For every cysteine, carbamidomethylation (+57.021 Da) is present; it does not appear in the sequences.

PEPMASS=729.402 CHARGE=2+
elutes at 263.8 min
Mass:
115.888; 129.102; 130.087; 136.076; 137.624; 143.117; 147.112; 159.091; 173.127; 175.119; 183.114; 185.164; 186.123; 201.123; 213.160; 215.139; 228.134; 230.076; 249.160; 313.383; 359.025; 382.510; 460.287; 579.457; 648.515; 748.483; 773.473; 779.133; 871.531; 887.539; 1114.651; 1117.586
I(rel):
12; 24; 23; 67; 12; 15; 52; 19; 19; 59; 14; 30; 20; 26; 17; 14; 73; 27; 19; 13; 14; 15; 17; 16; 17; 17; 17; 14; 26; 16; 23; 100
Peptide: GGIIDDNSLITAIR 90%
Mods: none
Molecular formula: C62H108N18O22
Monoisotopic mass: 1456.7886 Da
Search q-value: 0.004
Protein match: D-isomer specific 2-hydroxyacid dehydrogenase NAD-binding domain-containing protein (TRIADDRAFT_53759, B3RQ32)
Residues: 318-331
Residues the ladder does not order: G1-I3, D5-I10, T11-I13
Explained peaks: 175.119 (y1 +R), 460.287 (y4 +TAI), 1117.586 (y10), 228.134 (b3 +GGI)

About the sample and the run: The sample was taken from Trichoplax sp. H2. The sample: material: whole animals. Digest: trypsin. Spectra from Q Exactive, fragmentation method HCD.